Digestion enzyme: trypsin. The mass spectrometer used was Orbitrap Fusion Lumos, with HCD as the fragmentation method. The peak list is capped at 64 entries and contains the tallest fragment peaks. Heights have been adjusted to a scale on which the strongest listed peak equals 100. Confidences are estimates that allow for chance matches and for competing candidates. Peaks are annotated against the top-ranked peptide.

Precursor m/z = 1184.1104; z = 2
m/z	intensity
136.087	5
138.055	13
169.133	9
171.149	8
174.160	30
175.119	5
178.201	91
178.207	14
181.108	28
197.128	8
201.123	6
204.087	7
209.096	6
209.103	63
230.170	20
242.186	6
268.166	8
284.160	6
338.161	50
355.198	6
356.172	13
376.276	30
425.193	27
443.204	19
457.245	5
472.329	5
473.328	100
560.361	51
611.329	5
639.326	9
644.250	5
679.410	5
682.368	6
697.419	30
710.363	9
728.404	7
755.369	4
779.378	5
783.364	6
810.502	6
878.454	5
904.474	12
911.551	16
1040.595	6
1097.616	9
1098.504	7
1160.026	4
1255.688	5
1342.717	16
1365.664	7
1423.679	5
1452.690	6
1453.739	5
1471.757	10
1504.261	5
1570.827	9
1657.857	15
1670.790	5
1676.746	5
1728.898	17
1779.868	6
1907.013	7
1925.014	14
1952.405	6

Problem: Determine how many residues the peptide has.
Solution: The peptide has 21 residues.

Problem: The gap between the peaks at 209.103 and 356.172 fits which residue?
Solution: A gap of 147.069 fits phenylalanine (F), residue mass 147.068.

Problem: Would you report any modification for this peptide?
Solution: Modified: yes (a TMT 6/10/11-plex tag on K21).

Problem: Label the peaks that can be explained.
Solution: y(1) +K(+229.16) (376.276), y(2) +P (473.328), y(3) +S (560.361), y(4) +H (697.419), y(5) +L (810.502), y(6) +T (911.551), y(7) +E (1040.595), y(8) +G (1097.616), y(10) +AS (1255.688), y(11) +S (1342.717), y(12) +E (1471.757), y(13) +V (1570.827), y(14) +S (1657.857), y(15) +A (1728.898), y(17) +PV (1925.014), b(2) +HA (209.103), b(3) +F (356.172), b(4) +S (443.204), b(6) +PV (639.326), b(7) +A (710.363), b(17) (1670.790), y(4)-H2O (679.410), y(12)-H2O (1453.739), y(17)-H2O (1907.013), b(3)-H2O (338.161), b(4)-H2O (425.193), b(9)-H2O (878.454), a(2) (181.108), a(6) (611.329), a(7) (682.368), internal-PV-CO (169.133), internal-PV (197.128), internal-PVA (268.166), internal-SPV (284.160), internal-SPVA (355.198), tag ion (230.170)

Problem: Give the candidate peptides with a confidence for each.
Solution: HAFSPVASVESASGETLHSPK(+229.16)
Est. probability: 99%
Close rivals: none in contention

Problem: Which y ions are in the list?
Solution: y1, y2, y3, y4, y5, y6, y7, y8, y10, y11, y12, y13, y14, y15 and y17.